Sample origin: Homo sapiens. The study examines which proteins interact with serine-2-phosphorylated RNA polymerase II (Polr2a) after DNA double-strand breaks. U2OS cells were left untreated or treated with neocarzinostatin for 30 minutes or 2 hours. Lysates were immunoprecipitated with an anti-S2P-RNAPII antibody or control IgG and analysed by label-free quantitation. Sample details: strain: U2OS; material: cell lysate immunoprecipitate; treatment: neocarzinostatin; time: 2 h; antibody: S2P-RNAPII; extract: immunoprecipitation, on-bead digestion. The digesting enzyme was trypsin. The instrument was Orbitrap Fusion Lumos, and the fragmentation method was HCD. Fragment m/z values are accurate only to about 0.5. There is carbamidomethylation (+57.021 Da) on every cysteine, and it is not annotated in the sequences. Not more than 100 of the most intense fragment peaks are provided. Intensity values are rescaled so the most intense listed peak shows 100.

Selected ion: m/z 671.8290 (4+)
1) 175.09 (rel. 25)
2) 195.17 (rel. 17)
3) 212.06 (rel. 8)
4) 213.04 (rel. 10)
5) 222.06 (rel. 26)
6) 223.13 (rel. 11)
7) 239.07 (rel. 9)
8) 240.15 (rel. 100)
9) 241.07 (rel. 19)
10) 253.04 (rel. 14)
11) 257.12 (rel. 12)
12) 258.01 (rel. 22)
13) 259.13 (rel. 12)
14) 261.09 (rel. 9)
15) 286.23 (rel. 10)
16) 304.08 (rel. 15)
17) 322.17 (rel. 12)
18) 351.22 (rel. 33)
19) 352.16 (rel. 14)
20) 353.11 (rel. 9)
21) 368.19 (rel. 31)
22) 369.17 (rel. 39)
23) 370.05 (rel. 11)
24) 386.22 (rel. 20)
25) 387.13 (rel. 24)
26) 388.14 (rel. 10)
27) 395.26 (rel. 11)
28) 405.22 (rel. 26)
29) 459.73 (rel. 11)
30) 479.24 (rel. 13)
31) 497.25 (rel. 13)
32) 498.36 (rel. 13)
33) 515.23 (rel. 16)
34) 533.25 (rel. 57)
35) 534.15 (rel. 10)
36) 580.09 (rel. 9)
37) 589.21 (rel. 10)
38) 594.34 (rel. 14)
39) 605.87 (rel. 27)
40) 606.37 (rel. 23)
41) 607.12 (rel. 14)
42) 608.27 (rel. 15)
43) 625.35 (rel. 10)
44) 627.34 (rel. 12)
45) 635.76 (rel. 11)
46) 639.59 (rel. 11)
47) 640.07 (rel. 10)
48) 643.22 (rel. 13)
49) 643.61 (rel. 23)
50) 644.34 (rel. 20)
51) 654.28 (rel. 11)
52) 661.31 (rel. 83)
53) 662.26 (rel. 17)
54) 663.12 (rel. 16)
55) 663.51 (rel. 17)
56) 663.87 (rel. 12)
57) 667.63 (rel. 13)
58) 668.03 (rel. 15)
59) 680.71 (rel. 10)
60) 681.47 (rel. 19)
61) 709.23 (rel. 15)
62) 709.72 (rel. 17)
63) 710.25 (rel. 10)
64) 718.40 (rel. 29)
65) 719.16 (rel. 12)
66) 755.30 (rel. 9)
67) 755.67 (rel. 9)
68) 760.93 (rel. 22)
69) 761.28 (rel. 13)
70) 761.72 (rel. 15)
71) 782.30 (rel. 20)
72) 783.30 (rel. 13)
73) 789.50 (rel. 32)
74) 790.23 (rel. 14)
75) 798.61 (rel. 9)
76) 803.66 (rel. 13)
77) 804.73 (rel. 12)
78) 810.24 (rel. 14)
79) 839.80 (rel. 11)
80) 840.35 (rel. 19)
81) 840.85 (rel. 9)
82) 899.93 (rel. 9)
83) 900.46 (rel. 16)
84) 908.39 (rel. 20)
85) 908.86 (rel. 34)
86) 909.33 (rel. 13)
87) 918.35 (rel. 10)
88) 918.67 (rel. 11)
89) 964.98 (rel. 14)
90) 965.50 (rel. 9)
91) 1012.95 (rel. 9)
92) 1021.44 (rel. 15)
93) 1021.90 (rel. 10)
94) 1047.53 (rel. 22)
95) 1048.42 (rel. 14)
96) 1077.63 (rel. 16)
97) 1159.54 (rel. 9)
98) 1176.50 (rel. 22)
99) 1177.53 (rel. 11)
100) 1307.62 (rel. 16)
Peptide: EKEQQLLHDKQMEEEKQQTER
Assignment confidence: 99%
Calculated mass: 2683.2872 Da | Error: -0.1 ppm | Matched intensity: 42% | Cleavages seen: 17 of 20 | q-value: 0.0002 | Protein match: Arginine/serine-rich protein PNISR (PNISR, Q8TF01) | Protein positions: 430-450 | Order not shown by the fragments: E1-E3, K10-Q11
Labelled peaks:
- 175.09: y1
- 240.15: b2-H2O
- 304.08: y2
- 369.17: b3-H2O
- 370.05: b3-H2O iso1
- 387.13: b3
- 405.22: y3
- 497.25: b4-H2O
- 515.23: b4
- 533.25: y4
- 534.15: y4 iso1
- 625.35: b10 2+ or b5-H2O
- 654.28: y10 2+
- 661.31: y5
- 662.26: y5 iso1
- 667.63: parent-H2O 4+
- 782.30: y12 2+
- 789.50: y6
- 840.35: y13 2+
- 900.46: y7-H2O
- 908.86: y14 2+
- 918.35: y7
- 964.98: y15 2+
- 1021.44: y16 2+
- 1047.53: y8
- 1048.42: y8 iso1
- 1159.54: y9-NH3
- 1176.50: y9
- 1177.53: y9 iso1
- 1307.62: y10